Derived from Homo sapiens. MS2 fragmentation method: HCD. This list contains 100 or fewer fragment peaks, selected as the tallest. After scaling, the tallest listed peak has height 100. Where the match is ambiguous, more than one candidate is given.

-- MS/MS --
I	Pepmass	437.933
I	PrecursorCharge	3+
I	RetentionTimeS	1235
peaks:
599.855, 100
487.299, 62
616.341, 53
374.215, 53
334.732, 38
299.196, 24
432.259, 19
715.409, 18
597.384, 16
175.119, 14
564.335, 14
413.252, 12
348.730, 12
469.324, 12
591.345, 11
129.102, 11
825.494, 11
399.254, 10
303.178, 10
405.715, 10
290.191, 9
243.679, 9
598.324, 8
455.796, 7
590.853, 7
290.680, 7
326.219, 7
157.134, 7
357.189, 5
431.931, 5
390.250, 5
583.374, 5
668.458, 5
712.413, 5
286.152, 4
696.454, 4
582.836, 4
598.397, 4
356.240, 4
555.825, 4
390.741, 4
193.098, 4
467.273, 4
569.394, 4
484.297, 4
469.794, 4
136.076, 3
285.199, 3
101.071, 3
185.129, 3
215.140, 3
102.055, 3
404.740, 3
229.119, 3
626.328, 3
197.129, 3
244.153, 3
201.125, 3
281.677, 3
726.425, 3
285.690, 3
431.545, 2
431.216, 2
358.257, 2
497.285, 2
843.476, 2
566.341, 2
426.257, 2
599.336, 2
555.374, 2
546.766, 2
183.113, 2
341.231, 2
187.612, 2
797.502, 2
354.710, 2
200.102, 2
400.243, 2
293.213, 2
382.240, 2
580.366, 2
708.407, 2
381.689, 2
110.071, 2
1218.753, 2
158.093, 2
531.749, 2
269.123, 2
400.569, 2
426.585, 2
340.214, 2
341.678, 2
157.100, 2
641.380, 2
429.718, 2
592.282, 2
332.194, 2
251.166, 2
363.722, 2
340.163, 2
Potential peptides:
1. IARKQVEIAQR	very high, 99%
Monoisotopic mass: 1310.7783 Da
Bonds covered: 10 of 10
Organism: Homo sapiens
Precursor neutral mass: 1310.777 Da
Residues the ladder does not order: none
Labelled peaks: immonium Q 101.071; immonium E 102.055; a2 157.134; y1-NH3 158.093; y1 175.119; b2 185.129; y3++ 187.612; internal-AQ 200.102; internal-VE-CO 201.125; internal-VE 229.119; y4++ 244.153; y2-NH3 286.152; b5-H2O++ 290.191; b5-NH3++ 290.680; b5++ 299.196; y2 303.178; b6-NH3++ 340.214; b3 341.231; b6++ 348.730; internal-ARK 356.240; y3-NH3 357.189; y3 374.215; b7-NH3++ 404.740; b7++ 413.252; precursor-H2O+++ 431.931; precursor-NH3+++ 432.259; b4 469.324; b8++ 469.794; internal-ARKQ 484.297; y4 487.299; y9-NH3++ 555.825; y9++ 564.335; y10-H2O++ 590.853; y10-NH3++ 591.345; b5 597.384; y10++ 599.855; y5 616.341; a6 668.458; b6 696.454; y6 715.409; a7 797.502; b7 825.494; y7 843.476